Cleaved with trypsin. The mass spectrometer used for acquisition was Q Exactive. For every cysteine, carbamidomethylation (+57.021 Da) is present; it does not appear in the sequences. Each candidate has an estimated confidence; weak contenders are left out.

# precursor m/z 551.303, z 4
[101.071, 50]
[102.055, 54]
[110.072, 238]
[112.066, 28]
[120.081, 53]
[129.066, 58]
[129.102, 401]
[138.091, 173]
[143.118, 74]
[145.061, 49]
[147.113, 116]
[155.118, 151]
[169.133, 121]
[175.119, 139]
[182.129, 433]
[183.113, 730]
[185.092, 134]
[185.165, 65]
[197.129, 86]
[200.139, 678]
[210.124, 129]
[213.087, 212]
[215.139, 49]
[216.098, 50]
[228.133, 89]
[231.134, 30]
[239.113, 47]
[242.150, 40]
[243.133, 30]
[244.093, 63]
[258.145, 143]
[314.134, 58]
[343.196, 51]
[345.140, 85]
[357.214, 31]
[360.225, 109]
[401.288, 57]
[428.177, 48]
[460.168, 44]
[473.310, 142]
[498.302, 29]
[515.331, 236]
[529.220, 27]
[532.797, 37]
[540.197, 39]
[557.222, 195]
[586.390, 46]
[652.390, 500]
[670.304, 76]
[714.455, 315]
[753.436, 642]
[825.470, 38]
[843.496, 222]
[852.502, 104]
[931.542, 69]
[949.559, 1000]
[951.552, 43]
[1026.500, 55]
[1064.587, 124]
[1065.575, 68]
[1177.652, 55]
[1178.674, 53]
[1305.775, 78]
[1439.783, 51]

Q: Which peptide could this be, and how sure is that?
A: QVPDTNEIKIDPVTHNLIR [very high, 99%]

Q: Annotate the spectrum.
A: 175.12 -> y1 | 401.29 -> y3 | 515.33 -> y4 | 652.39 -> y5 | 753.44 -> y6 | 852.50 -> y7 | 949.56 -> y8 | 1064.59 -> y9 | 532.80 -> y9(2+) | 1305.78 -> y11 | 228.13 -> b2 | 498.30 -> y4-NH3 | 931.54 -> y8-H2O | 210.12 -> b2-H2O | 101.07 -> a1 | 200.14 -> a2 | 169.13 -> int. VP-CO | 185.09 -> int. PD-CO | 197.13 -> int. VP | 213.09 -> int. PD | 215.14 -> int. EI-CO | 216.10 -> int. TN | 239.11 -> int. TH | 243.13 -> int. EI | 244.09 -> int. NE | 314.13 -> int. PDT | 345.14 -> int. TNE | 357.21 -> int. KID | 428.18 -> int. PDTN | 460.17 -> int. DTNE | 557.22 -> int. PDTNE | 670.30 -> int. PDTNEI | 102.06 -> Imm-E | 110.07 -> Imm-H
Probable co-eluting peptide: SGLEGAILNVK, 2+, precursor 550.82. Ions: 145.06 -> b2 | 147.11 -> y1 | 258.15 -> b3 | 360.23 -> y3 | 473.31 -> y4 | 586.39 -> y5 | 714.46 -> y7 | 843.50 -> y8